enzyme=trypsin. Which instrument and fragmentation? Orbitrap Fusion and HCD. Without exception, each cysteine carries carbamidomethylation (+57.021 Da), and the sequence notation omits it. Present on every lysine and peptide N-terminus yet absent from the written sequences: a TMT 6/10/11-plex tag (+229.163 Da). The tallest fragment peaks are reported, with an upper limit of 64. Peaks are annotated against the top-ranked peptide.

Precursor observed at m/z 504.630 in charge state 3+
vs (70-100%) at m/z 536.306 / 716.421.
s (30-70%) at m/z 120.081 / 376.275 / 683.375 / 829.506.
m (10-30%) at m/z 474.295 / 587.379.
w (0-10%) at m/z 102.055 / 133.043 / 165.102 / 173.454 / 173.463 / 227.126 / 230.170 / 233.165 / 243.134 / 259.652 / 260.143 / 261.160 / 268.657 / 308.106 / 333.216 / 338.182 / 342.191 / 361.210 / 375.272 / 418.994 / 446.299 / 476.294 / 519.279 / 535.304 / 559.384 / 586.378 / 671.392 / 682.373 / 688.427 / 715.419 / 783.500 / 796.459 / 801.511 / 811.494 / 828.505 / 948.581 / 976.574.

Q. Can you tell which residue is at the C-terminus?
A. Residue: lysine (K).

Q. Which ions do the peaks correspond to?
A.
| m/z | ion |
|---|---|
| 376.28 | y1 +K |
| 536.31 | y2 +C |
| 268.66 | y2^2+ |
| 683.38 | y3 +F |
| 342.19 | y3^2+ |
| 796.46 | y4 +L |
| 361.21 | b1 +M |
| 474.30 | b2 +L |
| 587.38 | b3 +L |
| 716.42 | b4 +E |
| 829.51 | b5 +L |
| 976.57 | b6 +F |
| 519.28 | y2-NH3 |
| 260.14 | y2-NH3^2+ |
| 811.49 | b5-H2O |
| 333.22 | a1 |
| 446.30 | a2 |
| 559.38 | a3 |
| 688.43 | a4 |
| 801.51 | a5 |
| 948.58 | a6 |
| 233.17 | internal LF-CO |
| 243.13 | internal LE |
| 261.16 | internal LF |
| 308.11 | internal FC |
| 102.06 | immonium E |
| 120.08 | immonium F |
| 133.04 | immonium C(cam) |
| 230.17 | cleaved tag |

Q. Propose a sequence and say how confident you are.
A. MLLELFCK
P(correct): 0.99

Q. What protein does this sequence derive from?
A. Glutathione S-transferase omega-2 (GSTO2, Q9H4Y5), residues 115 to 122.

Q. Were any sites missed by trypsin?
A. No site was missed.